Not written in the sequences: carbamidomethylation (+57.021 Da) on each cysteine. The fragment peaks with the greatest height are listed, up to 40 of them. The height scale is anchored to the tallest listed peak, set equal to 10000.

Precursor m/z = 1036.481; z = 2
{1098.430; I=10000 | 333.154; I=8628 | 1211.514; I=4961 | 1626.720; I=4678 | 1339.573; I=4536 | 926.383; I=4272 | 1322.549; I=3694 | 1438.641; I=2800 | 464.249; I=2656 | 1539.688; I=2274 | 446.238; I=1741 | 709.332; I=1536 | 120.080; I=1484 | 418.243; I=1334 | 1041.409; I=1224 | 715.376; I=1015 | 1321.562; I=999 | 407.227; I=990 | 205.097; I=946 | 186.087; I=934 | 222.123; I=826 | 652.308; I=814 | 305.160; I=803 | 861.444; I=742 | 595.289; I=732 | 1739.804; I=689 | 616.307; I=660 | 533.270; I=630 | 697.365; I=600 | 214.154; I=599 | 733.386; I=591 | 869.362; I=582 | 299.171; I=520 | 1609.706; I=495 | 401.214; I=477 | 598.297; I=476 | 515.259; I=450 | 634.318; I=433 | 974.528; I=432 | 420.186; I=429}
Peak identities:
m/z 407.23: y_3+ +PYK
m/z 464.25: y_4+ +G
m/z 595.29: y_5+ +M
m/z 652.31: y_6+ +G
m/z 709.33: y_7+ +G
m/z 869.36: y_8+ +C
m/z 926.38: y_9+ +G
m/z 1041.41: y_10+ +D
m/z 1098.43: y_11+ +G
m/z 1211.51: y_12+ +I
m/z 1339.57: y_13+ +Q
m/z 1438.64: y_14+ +V
m/z 1539.69: y_15+ +T
m/z 1626.72: y_16+ +S
m/z 1739.80: y_17+ +I
m/z 205.10: b_2+ +FG
m/z 333.15: b_3+ +Q
m/z 446.24: b_4+ +I
m/z 533.27: b_5+ +S
m/z 634.32: b_6+ +T
m/z 733.39: b_7+ +V
m/z 861.44: b_8+ +Q
m/z 974.53: b_9+ +I
m/z 1321.56: y_13-H2O+
m/z 1322.55: y_13-NH3+
m/z 1609.71: y_16-NH3+
m/z 515.26: b_5-H2O+
m/z 616.31: b_6-H2O+
m/z 715.38: b_7-H2O+
m/z 305.16: a_3+
m/z 418.24: a_4+
m/z 186.09: int GQ
m/z 299.17: int GQI
m/z 120.08: immonium F
Putative peptide: FGQISTVQIGDGCGGMGPYK (99%)
Modifications: only the fixed ones
Share of listed intensity explained: 95%
Bond coverage: 16 of 19
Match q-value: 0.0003
Residues whose order the peaks leave open: F1-G2, P18-K20

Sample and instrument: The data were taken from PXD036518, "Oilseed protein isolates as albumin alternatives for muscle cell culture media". Sample details: organism: Brassica napus; material: rapeseed protein isolate; extract: alkaline extraction, acid precipitation, soluble at pH 7.2, ultrafiltration 3 kDa. The proteins had been digested by trypsin. Tandem mass spectra were obtained on Orbitrap Exploris 480 by means of HCD fragmentation.